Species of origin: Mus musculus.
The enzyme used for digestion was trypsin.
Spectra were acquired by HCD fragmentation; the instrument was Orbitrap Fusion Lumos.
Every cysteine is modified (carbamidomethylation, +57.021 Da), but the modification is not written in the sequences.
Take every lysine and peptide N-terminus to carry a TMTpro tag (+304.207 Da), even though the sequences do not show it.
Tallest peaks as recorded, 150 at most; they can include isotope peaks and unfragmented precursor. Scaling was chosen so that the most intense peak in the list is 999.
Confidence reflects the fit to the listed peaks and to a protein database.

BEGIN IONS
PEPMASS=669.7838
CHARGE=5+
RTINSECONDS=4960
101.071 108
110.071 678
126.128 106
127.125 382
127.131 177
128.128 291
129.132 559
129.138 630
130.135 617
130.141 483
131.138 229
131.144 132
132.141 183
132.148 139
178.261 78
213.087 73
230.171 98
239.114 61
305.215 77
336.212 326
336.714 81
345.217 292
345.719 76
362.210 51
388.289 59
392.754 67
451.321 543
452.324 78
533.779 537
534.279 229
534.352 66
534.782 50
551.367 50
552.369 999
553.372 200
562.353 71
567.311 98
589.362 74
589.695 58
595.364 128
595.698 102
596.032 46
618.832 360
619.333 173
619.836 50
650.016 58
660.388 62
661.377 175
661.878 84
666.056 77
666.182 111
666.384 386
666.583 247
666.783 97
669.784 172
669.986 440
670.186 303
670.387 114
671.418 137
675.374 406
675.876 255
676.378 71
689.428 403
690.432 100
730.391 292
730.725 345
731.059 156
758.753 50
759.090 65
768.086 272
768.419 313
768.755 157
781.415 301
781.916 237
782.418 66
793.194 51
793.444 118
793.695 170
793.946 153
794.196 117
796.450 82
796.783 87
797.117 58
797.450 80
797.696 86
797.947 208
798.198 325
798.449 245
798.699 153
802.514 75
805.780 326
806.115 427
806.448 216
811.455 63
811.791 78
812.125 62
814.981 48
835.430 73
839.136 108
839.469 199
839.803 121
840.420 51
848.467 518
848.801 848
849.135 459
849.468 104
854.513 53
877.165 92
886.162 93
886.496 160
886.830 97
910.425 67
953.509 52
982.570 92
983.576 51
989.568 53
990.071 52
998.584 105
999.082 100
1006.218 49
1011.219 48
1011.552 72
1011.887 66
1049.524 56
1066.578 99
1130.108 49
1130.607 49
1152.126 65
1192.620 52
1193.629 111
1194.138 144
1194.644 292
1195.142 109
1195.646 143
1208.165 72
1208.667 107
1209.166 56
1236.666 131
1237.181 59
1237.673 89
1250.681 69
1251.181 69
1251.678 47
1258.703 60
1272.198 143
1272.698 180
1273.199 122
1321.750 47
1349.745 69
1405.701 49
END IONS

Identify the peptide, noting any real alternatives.
FDREVDIGIPDATGRLEILQIHTK [99%]

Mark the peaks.
immonium Q: 101.071
immonium H: 110.071
tag reporter: 126.128
tag reporter: 127.125
tag reporter: 127.131
tag reporter: 128.128
tag reporter: 129.132
tag reporter: 129.138
tag reporter: 130.135
tag reporter: 130.141
tag reporter: 131.138
tag reporter: 131.144
tag reporter: 132.141
tag reporter: 132.148
PD internal: 213.087
HT internal: 239.114
intact tag: 305.215
y3-H2O 2+: 336.212
y3-H2O 2+ 13C: 336.714
y3 2+: 345.217
y3 2+ 13C: 345.719
b3 2+: 362.210
y4-H2O 2+: 392.754
y1: 451.321
y1 13C: 452.324
b6 2+: 533.779
b6 2+ 13C: 534.279
b6 2+ 13C2: 534.782
y2: 552.369
y2 13C: 553.372
b2: 567.311
y13 3+: 595.364
y13 3+ 13C: 595.698
y13 3+ 13C2: 596.032
b8 2+: 618.832
b8 2+ 13C: 619.333
b8 2+ 13C2: 619.836
y15 3+: 666.056
precursor-H2O 5+: 666.182
precursor-NH3 5+: 666.384
precursor-NH3 5+ 13C: 666.583
precursor-NH3 5+ 13C2: 666.783
precursor 5+: 669.784
precursor 5+ 13C: 669.986
precursor 5+ 13C2: 670.186
precursor 5+ 13C3: 670.387
y3-H2O: 671.418
b9 2+: 675.374
b9 2+ 13C: 675.876
b9 2+ 13C2: 676.378
y3: 689.428
y3 13C: 690.432
b17 3+: 730.391
b17 3+ 13C: 730.725
b17 3+ 13C2: 731.059
b18 3+: 768.086
b18 3+ 13C: 768.419
b18 3+ 13C2: 768.755
b11 2+: 781.415
b11 2+ 13C: 781.916
b11 2+ 13C2: 782.418
y4: 802.514
b19 3+: 805.780
b19 3+ 13C: 806.115
b19 3+ 13C2: 806.448
b4-NH3: 835.430
b20 3+: 848.467
b20 3+ 13C: 848.801
b20 3+ 13C2: 849.135
b20 3+ 13C3: 849.468
b21 3+: 886.162
b21 3+ 13C: 886.496
b21 3+ 13C2: 886.830
y15-H2O 2+: 989.568
y15-H2O 2+ 13C: 990.071
y15 2+: 998.584
y15 2+ 13C: 999.082
b6-NH3: 1049.524
b19 2+: 1208.165
a8: 1208.667
b8: 1236.666
b8 13C: 1237.673
b20 2+: 1272.198
b20 2+ 13C: 1272.698
b20 2+ 13C2: 1273.199
a9: 1321.750
b9: 1349.745

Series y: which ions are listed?
y1, y2, y3, y4, y13 and y15.

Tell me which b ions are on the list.
b2, b3, b6, b8, b9, b11, b17, b18, b19, b20 and b21.

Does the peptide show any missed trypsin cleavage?
2 in total, after R3 and R15.